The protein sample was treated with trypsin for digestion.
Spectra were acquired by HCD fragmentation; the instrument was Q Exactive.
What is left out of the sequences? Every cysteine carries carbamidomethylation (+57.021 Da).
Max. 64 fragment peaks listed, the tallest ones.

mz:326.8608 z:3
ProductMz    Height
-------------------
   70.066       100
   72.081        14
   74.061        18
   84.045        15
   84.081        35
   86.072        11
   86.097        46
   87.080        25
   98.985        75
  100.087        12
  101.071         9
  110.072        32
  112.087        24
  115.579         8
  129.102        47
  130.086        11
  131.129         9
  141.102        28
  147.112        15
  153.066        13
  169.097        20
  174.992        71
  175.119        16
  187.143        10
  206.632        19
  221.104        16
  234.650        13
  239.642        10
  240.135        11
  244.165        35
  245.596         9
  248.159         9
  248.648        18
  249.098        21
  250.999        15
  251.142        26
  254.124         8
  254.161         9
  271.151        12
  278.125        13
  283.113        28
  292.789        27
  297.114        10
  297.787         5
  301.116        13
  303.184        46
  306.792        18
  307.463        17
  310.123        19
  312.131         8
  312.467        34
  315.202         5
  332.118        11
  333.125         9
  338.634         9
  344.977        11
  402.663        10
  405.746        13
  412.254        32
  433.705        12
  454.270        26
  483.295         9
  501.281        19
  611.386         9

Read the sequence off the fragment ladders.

From precursor m/z 326.8608 and charge 3+, the neutral mass comes to 977.561 Da.

Reading the y ions from the C-terminus, with water plus a proton (19.018) as the start:
y1 147.112: +128.094 = K
y2 244.165: +97.053 = P
y3 315.202: +71.037 = A
y4 412.254: +97.052 = P
y5 483.295: +71.041 = A
y6 611.386: +128.091 = K
Between the last y ion and the whole peptide (MH+): 367.18 = an unassigned stretch

Stepping through the b ions from the N-terminus, beginning from a proton (1.007):
b2 169.097: +168.090 = a gap that fits A + P (order open)
b3 240.135: +71.038 = A

From b 240.135, y 611.386 and the neutral mass: 128.05 = Q

These steps get as far as (168.090 Da)AQKAPAPK, leaving the gaps open.

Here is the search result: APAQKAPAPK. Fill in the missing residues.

The gap of 168.090 is AP, calculated 168.090.
The peptide's calculated mass is 977.566 Da.

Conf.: very likely
Explained peaks:
70.066: immonium P
74.061: y1 2+
84.045: immonium Q-NH3
84.081: immonium K-NH3
101.071: immonium Q
129.102: y1-H2O
130.086: y1-NH3
141.102: a2
147.112: y1
169.097: b2
206.632: y4 2+
239.642: b5-H2O 2+
240.135: b3
244.165: y2
248.648: b5 2+
303.184: y9 3+
315.202: y3
405.746: y8 2+
412.254: y4
454.270: y9 2+
483.295: y5
611.386: y6